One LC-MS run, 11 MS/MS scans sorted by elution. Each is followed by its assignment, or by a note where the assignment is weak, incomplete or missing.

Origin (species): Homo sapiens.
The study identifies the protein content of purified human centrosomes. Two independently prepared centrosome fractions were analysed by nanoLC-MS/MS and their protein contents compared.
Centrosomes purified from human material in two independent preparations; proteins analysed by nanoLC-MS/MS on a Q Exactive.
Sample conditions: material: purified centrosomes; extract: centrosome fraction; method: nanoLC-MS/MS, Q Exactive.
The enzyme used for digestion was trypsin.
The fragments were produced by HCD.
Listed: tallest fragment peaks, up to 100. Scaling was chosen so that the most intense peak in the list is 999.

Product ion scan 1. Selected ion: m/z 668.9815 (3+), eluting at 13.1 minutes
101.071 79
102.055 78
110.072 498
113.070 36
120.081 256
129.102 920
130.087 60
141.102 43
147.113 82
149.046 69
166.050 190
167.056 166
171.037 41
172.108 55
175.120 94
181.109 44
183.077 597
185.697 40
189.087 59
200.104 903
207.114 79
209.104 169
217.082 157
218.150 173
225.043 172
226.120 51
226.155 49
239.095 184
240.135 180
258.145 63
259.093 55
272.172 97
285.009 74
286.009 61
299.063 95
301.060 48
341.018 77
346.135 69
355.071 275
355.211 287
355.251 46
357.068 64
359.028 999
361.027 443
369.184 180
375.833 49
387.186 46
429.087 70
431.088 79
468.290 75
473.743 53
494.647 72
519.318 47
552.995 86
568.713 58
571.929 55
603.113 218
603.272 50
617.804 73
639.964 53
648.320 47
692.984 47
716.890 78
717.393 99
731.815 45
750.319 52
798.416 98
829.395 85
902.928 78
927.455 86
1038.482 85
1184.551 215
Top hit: AQFSEEKEQENSELHAK selected as M+1 (0.90)
Theoretical neutral mass: 2002.9232 Da
Backbone bonds with an ion: 9 of 16
From protein: Centriolin (CNTRL, Q7Z7A1)
Peak labels: 101.071 is Imm-Q, 102.055 is Imm-E, 110.072 is Imm-H, 120.081 is Imm-F, 129.102 is y1-H2O, 130.087 is y1-NH3, 147.113 is y1, 172.108 is a2, 183.077 is b2-NH3, 200.104 is b2, 218.150 is y2, 355.211 is y3, 387.186 is internal EEK, 468.290 is y4, 648.320 is y11-NH3(2+), 798.416 is y7, 829.395 is y14(2+), 902.928 is y15(2+), 927.455 is y8, 1038.482 is y9-NH3, 1184.551 is y10

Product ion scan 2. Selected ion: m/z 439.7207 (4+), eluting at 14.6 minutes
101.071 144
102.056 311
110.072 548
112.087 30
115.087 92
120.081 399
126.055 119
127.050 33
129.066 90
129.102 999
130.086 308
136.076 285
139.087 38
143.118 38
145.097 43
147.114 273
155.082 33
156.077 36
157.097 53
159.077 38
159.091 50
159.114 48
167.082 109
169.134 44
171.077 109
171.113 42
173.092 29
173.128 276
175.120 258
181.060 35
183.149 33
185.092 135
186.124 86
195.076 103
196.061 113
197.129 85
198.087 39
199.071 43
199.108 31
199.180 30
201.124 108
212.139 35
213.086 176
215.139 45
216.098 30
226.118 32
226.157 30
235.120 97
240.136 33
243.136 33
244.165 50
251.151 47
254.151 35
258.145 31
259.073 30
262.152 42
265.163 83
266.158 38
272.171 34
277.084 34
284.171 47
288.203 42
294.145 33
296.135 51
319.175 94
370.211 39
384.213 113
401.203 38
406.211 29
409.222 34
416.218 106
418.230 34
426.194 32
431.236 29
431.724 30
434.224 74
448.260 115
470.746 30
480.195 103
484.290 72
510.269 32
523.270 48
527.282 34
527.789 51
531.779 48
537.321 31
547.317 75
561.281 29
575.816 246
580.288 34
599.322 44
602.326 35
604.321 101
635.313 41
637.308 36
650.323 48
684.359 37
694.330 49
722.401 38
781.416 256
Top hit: ESIEM(ox)PSGKPHLGTEK (0.90)
Theoretical neutral mass: 1754.8509 Da
Backbone bonds with an ion: 7 of 15
From protein: CCR4-NOT transcription complex subunit 6 (CNOT6, Q9ULM6)
Peak labels: 102.056 is a1, 110.072 is Imm-H, 129.102 is y1-H2O, 130.086 is y1-NH3, 147.114 is y1, 199.071 is b2-H2O, 258.145 is y2-H2O, 370.211 is internal PSGK, 384.213 is y11(3+), 401.203 is internal LGTE, 409.222 is internal HLGT, 416.218 is y4-H2O, 434.224 is y4, 527.282 is y10(2+), 547.317 is y5, 575.816 is y11(2+), 604.321 is internal PSGKPH, 635.313 is internal PHLGTE, 684.359 is y6, 781.416 is y7

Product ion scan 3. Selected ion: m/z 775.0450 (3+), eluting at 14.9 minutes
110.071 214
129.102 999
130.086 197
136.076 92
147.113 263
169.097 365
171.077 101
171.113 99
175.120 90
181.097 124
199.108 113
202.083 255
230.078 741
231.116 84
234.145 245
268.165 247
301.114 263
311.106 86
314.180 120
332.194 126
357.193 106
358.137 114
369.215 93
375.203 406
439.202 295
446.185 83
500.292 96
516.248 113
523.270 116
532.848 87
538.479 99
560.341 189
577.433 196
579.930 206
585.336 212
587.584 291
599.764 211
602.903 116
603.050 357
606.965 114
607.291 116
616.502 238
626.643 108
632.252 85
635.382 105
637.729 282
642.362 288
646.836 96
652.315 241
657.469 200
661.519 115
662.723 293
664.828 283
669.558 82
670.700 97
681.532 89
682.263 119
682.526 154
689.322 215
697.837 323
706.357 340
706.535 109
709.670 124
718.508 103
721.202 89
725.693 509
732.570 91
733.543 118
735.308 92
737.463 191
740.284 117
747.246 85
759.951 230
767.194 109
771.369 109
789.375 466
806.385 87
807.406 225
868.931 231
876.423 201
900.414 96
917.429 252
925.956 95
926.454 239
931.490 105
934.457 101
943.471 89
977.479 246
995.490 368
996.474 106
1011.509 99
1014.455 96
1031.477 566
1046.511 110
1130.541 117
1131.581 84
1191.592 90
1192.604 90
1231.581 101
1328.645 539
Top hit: KYM(ox)PAVTSTPTVNQHETSTSK (0.99)
Theoretical neutral mass: 2322.1162 Da
Backbone bonds with an ion: 14 of 20
From protein: Pericentriolar material 1 protein (PCM1, Q15154)
Peak labels: 110.071 is Imm-H, 129.102 is y1-H2O, 130.086 is y1-NH3, 136.076 is Imm-Y, 147.113 is y1, 234.145 is y2, 268.165 is internal PAV, 369.215 is internal PAVT, 375.203 is b3-CH4SO, 439.202 is b3, 516.248 is y9(2+), 523.270 is y5, 607.291 is b5, 642.362 is b6-CH4SO, 646.836 is b12(2+), 652.315 is y6, 664.828 is y12(2+), 689.322 is b6-NH3, 706.357 is b6, 771.369 is y7-H2O, 789.375 is y7, 807.406 is b7, 876.423 is b8-H2O, 900.414 is y8-NH3, 917.429 is y8, 931.490 is b9-CH4SO, 934.457 is y18-NH3(2+), 977.479 is b9-H2O, 995.490 is b9, 1014.455 is y9-NH3, 1031.477 is y9, 1130.541 is y10, 1231.581 is y11, 1328.645 is y12

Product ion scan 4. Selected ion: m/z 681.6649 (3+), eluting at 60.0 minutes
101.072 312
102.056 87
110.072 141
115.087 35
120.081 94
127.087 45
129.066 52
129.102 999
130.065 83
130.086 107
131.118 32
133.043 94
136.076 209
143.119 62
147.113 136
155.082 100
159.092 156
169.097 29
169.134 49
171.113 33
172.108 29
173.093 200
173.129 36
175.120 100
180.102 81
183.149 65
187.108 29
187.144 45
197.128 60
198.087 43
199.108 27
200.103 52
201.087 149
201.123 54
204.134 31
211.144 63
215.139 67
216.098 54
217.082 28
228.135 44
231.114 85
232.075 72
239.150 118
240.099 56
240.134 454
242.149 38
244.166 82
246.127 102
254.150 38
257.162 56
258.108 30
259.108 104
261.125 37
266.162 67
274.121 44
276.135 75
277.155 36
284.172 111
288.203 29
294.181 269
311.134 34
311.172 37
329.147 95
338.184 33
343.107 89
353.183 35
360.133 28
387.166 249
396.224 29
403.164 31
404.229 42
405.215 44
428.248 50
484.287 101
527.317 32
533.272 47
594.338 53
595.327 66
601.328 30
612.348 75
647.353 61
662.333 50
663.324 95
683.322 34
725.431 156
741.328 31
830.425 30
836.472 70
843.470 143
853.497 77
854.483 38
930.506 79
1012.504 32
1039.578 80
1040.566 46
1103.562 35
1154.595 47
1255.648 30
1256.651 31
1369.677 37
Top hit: AEQAC(cam)LNTDWQIQSLHK selected as M+1 (0.90)
Theoretical neutral mass: 2040.9687 Da
Backbone bonds with an ion: 12 of 16
From protein: TBC1 domain family member 31 (TBC1D31, Q96DN5)
Peak labels: 101.072 is Imm-Q, 102.056 is Imm-E, 110.072 is Imm-H, 129.102 is y1-H2O, 130.086 is y1-NH3, 133.043 is Imm-C(cam), 147.113 is y1, 159.092 is Imm-W, 173.093 is a2, 201.087 is b2, 266.162 is y2-H2O, 284.172 is y2, 311.134 is b3-H2O, 329.147 is b3, 338.184 is internal SLH, 360.133 is internal QAC(cam), 403.164 is internal TDW, 484.287 is y4, 594.338 is y5-H2O, 595.327 is y5-NH3, 612.348 is y5, 725.431 is y6, 836.472 is y7-NH3, 853.497 is y7, 1039.578 is y8, 1154.595 is y9, 1255.648 is y10, 1256.651 is y10 isotope, 1369.677 is y11

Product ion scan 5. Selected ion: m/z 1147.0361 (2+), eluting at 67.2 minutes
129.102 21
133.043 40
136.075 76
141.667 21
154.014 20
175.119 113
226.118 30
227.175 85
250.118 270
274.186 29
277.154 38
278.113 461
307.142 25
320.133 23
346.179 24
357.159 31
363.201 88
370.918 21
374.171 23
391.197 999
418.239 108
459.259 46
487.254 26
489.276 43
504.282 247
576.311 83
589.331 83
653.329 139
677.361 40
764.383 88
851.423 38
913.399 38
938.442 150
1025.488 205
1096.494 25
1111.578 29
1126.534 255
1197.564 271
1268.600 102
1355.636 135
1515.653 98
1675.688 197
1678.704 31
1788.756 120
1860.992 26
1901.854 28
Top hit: NYLILC(cam)C(cam)SAATSSSSTSAGSVR selected as M+1 (0.90)
Theoretical neutral mass: 2291.0522 Da
Backbone bonds with an ion: 19 of 21
From protein: Protein furry homolog-like (FRYL, O94915)
Peak labels: 133.043 is Imm-C(cam), 136.075 is Imm-Y, 175.119 is y1, 227.175 is internal LI, 250.118 is a2, 274.186 is y2, 277.154 is internal YL, 278.113 is b2, 363.201 is a3, 374.171 is b3-NH3, 391.197 is b3, 418.239 is y4, 487.254 is b4-NH3, 489.276 is y5, 504.282 is b4, 576.311 is y6, 677.361 is y7, 764.383 is y8, 851.423 is y9, 938.442 is y10, 1025.488 is y11, 1126.534 is y12, 1197.564 is y13, 1268.600 is y14, 1355.636 is y15, 1515.653 is y16, 1675.688 is y17, 1788.756 is y18, 1901.854 is y19

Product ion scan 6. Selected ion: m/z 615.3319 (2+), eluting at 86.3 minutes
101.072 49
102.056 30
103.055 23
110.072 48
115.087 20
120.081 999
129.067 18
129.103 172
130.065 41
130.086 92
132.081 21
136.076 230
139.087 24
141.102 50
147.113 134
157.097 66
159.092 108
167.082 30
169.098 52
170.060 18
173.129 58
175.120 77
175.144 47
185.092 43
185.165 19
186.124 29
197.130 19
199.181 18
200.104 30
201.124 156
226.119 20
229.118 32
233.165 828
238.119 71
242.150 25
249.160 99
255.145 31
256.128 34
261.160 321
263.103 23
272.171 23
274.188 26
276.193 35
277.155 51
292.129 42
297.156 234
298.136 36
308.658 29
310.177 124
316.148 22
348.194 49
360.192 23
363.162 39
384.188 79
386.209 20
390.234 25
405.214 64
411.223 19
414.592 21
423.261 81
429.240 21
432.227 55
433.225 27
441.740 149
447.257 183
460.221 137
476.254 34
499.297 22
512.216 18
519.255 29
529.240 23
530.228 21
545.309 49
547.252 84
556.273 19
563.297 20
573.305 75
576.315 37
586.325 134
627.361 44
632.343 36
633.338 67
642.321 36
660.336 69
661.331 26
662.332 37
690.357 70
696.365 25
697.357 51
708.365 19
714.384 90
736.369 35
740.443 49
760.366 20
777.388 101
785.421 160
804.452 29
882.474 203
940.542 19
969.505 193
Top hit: FLSPAQYLYK (0.99)
Theoretical neutral mass: 1228.6492 Da
Backbone bonds with an ion: 8 of 9
From protein: Nuclear protein MDM1 (MDM1, Q8TC05)
Peak labels: 101.072 is Imm-Q, 120.081 is Imm-F, 129.103 is y1-H2O, 130.086 is y1-NH3, 136.076 is Imm-Y, 141.102 is internal PA-CO, 147.113 is y1, 157.097 is internal SP-CO, 167.082 is internal SP-H2O, 169.098 is internal PA, 173.129 is internal LS-CO, 185.092 is internal SP, 200.104 is internal AQ, 201.124 is internal LS, 233.165 is a2, 238.119 is internal SPA-H2O, 249.160 is internal YL-CO, 256.128 is internal SPA, 261.160 is b2, 277.155 is internal YL, 292.129 is internal QY, 297.156 is internal PAQ, 310.177 is y2, 348.194 is b3, 384.188 is internal SPAQ, 405.214 is internal QYL, 423.261 is y3, 433.225 is y7-NH3(2+), 441.740 is y7(2+), 460.221 is internal PAQY, 476.254 is y8-H2O(2+), 573.305 is internal PAQYL, 586.325 is y4, 697.357 is y5-NH3, 714.384 is y5, 736.369 is internal PAQYLY, 785.421 is y6, 882.474 is y7, 969.505 is y8

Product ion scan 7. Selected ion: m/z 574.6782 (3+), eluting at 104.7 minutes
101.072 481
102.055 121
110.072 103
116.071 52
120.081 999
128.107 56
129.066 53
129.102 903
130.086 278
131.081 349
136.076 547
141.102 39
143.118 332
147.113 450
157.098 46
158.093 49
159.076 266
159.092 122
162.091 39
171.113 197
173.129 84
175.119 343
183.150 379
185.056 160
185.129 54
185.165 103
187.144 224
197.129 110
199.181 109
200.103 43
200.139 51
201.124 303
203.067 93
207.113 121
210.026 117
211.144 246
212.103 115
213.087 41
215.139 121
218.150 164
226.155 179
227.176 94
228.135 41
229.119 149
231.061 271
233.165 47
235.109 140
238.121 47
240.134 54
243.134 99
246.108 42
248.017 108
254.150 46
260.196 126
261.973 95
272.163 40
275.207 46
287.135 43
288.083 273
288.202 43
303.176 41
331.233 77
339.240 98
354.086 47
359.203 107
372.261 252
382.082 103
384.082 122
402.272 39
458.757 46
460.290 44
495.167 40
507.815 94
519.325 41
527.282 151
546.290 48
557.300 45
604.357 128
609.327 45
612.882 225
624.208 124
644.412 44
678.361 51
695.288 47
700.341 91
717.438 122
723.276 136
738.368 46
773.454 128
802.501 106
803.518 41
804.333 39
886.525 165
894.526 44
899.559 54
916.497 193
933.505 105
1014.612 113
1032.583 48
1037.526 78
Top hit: SAQPLPLKIEELALAK selected as M+1 (0.90)
Theoretical neutral mass: 1720.0135 Da
Backbone bonds with an ion: 9 of 15
From protein: Apoptotic chromatin condensation inducer in the nucleus (ACIN1, Q9UKV3)
Peak labels: 101.072 is Imm-Q, 102.055 is Imm-E, 129.102 is y1-H2O, 130.086 is y1-NH3, 131.081 is a2, 147.113 is y1, 159.076 is b2, 200.139 is y2-H2O, 201.124 is y2-NH3, 218.150 is y2, 287.135 is b3, 331.233 is y3, 339.240 is internal PLK, 402.272 is y4, 507.815 is y9(2+), 612.882 is y11(2+), 886.525 is y8, 1014.612 is y9

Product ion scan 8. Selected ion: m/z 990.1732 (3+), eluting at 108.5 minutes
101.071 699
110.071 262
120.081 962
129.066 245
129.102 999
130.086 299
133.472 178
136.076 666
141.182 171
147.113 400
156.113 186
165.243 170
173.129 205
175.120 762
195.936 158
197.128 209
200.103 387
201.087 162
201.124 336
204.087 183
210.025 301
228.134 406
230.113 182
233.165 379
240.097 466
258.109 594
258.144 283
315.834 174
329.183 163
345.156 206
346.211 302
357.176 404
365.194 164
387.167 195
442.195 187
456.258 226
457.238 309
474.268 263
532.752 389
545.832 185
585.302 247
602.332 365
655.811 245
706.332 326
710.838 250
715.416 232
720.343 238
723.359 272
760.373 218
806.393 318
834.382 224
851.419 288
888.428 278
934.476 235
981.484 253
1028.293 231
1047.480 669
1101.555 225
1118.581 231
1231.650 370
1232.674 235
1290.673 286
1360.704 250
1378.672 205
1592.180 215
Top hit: QC(cam)AHLLQSGSVQ(deam)EVAQLQFQLQQAQK (0.35); else QC(cam)AHLLQSGSVQEVAQLQFQLQQAQK selected as M+1 (0.20); else QC(cam)AHLLQSGSVQEVAQ(deam)LQFQLQQAQK (0.15); else QC(cam)AHLLQSGSVQEVAQLQ(deam)FQLQQAQK (0.05)
Peak labels (first sequence): 101.071 is a1, 110.071 is Imm-H, 120.081 is Imm-F, 129.102 is y1-H2O, 130.086 is y1-NH3, 147.113 is y1, 240.097 is b4-H2O(2+), 258.144 is y2-NH3, 329.183 is y3-NH3, 346.211 is y3, 456.258 is y4-H2O, 457.238 is y4-NH3, 474.268 is y4, 532.752 is b10-H2O(2+), 585.302 is y5-NH3, 602.332 is y5, 655.811 is b12(2+), 706.332 is b6-NH3, 715.416 is y6, 720.343 is b13(2+), 723.359 is b6, 834.382 is b7-NH3, 851.419 is b7, 981.484 is b18-NH3(2+), 1101.555 is y9-NH3, 1118.581 is y9

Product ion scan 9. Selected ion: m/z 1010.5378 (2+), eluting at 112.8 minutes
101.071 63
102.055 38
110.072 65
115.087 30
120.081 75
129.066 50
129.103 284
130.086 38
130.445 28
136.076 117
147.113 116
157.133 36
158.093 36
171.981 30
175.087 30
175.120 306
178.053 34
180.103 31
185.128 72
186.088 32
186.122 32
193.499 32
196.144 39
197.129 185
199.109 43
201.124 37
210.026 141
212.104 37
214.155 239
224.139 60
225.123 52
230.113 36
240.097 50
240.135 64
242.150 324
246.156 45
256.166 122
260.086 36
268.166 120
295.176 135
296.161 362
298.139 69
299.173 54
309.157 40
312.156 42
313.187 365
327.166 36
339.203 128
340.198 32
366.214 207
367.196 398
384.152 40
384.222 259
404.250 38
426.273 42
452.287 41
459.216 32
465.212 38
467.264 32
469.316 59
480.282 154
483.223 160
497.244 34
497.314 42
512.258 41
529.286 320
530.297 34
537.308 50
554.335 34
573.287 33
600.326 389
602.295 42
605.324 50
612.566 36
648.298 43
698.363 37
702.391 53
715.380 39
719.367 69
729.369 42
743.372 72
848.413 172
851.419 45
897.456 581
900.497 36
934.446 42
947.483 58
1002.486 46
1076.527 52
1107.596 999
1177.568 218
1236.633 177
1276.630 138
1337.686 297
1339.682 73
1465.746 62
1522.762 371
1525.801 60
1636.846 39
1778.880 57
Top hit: QLAALGQTEPLPAEAPWAR selected as M+1 (0.90)
Theoretical neutral mass: 2018.0585 Da
Backbone bonds with an ion: 14 of 18
From protein: Rho guanine nucleotide exchange factor 2 (ARHGEF2, Q92974)
Peak labels: 101.071 is a1, 102.055 is Imm-E, 157.133 is internal LA-CO, 158.093 is y1-NH3, 175.120 is y1, 185.128 is internal LA, 186.088 is internal GQ, 212.104 is internal QT-H2O, 214.155 is a2, 224.139 is b2-H2O, 225.123 is b2-NH3, 230.113 is internal QT, 242.150 is b2, 246.156 is y2, 256.166 is internal LAA, 295.176 is b3-H2O, 296.161 is b3-NH3, 298.139 is internal PAE, 299.173 is internal LGQ, 313.187 is b3, 366.214 is b4-H2O, 367.196 is b4-NH3, 384.222 is b4, 469.316 is a5, 480.282 is b5-NH3, 497.314 is b5, 512.258 is y4-NH3, 529.286 is y4, 537.308 is b6-NH3, 554.335 is b6, 600.326 is y5, 729.369 is y6, 897.456 is y8, 1107.596 is y10, 1236.633 is y11, 1337.686 is y12, 1465.746 is y13, 1522.762 is y14

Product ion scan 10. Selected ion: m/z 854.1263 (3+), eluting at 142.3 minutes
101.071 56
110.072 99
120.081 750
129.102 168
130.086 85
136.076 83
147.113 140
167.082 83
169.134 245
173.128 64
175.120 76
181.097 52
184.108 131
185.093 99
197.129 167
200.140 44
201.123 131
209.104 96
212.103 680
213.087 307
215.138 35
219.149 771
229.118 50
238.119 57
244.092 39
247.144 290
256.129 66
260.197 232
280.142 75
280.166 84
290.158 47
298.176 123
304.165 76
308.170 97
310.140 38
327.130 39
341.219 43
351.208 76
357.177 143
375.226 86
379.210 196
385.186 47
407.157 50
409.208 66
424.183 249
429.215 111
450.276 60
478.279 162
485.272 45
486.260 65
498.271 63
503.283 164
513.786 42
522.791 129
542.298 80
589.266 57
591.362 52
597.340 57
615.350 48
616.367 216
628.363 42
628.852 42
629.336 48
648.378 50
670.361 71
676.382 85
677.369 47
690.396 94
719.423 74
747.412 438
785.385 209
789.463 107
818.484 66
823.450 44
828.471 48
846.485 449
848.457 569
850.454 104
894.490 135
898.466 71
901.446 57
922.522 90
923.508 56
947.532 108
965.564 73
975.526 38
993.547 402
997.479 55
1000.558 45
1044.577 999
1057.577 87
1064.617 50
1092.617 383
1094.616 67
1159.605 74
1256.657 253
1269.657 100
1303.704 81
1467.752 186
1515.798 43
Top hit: VFGPTIVAHAVPNPDPVTMLQDIK selected as M+1 (0.90)
Theoretical neutral mass: 2558.3567 Da
Backbone bonds with an ion: 17 of 23
From protein: Rac GTPase-activating protein 1 (RACGAP1, Q9H0H5)
Peak labels: 101.071 is Imm-Q, 110.072 is Imm-H, 120.081 is Imm-F, 129.102 is y1-H2O, 130.086 is y1-NH3, 147.113 is y1, 169.134 is internal VP-CO, 173.128 is internal VT-CO, 184.108 is internal PN-CO, 185.093 is internal PD-CO, 197.129 is internal VP, 201.123 is internal VT, 209.104 is internal AH, 212.103 is internal PN, 213.087 is internal PD, 215.138 is internal TI, 219.149 is a2, 229.118 is internal DI, 238.119 is internal GPT-H2O, 244.092 is internal QD, 247.144 is b2, 256.129 is internal GPT, 260.197 is y2, 280.142 is internal AHA, 280.166 is internal PVT-H2O, 298.176 is internal PVT, 304.165 is b3, 308.170 is internal VAH, 310.140 is internal PDP, 327.130 is internal NPD, 357.177 is internal LQD, 375.226 is y3, 379.210 is internal VAHA, 409.208 is internal PDPV, 424.183 is internal PNPD, 429.215 is internal PVTM, 485.272 is y4-H2O, 486.260 is y4-NH3, 503.283 is y4, 513.786 is y9-H2O(2+), 522.791 is y9(2+), 542.298 is internal PVTML, 597.340 is b6-H2O, 615.350 is b6, 616.367 is y5, 670.361 is internal PVTMLQ, 747.412 is y6, 848.457 is y7, 898.466 is b18-NH3(2+), 922.522 is b9, 947.532 is y8, 965.564 is a10, 993.547 is b10, 1044.577 is y9, 1092.617 is b11, 1159.605 is y10, 1256.657 is y11, 1467.752 is y13, 1515.798 is b15

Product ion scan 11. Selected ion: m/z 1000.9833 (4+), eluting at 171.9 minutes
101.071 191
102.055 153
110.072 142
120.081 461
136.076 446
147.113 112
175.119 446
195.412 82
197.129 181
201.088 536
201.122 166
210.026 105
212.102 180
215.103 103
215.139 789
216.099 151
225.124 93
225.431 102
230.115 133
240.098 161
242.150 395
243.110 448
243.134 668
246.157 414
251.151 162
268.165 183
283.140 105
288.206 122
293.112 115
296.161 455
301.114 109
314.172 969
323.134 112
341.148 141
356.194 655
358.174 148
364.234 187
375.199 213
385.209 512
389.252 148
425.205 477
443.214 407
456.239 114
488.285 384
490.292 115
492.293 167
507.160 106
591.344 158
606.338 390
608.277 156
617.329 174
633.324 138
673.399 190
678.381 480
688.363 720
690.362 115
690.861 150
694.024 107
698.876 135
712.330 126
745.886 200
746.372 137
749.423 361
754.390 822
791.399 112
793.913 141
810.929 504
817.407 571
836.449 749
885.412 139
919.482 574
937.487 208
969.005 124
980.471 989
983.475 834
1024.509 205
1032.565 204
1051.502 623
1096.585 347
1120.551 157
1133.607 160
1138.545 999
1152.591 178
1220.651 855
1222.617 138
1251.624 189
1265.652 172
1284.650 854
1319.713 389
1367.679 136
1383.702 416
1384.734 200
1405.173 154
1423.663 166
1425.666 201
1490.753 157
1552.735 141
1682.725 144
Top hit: ELAELESALQEQHEVNASLQQTQGDLSAYEAELEAR selected as M+1 (0.85)
Theoretical neutral mass: 3998.8981 Da
Backbone bonds with an ion: 15 of 35
From protein: Centriolin (CNTRL, Q7Z7A1)
Peak labels: 101.071 is Imm-Q, 102.055 is a1, 110.072 is Imm-H, 136.076 is Imm-Y, 175.119 is y1, 215.139 is a2, 225.124 is b2-H2O, 243.134 is b2, 246.157 is y2, 296.161 is b3-H2O, 301.114 is internal QGD, 314.172 is b3, 358.174 is y3-NH3, 375.199 is y3, 425.205 is b4-H2O, 443.214 is b4, 488.285 is y4, 617.329 is y5, 688.363 is y6, 817.407 is y7, 980.471 is y8, 1051.502 is y9, 1138.545 is y10, 1251.624 is y11, 1423.663 is y13
Probable second peptide in the scan: LHIQNPSFSQINQLVSTIM(ox)SASTTTLR/3 at m/z 1001.86, with 251.151 is b2, 288.206 is y2, 364.234 is b3, 389.252 is y3, 492.293 is b4, 591.344 is y5, 606.338 is b5, 678.381 is y6, 836.449 is y8, 937.487 is b8, 1284.650 is y12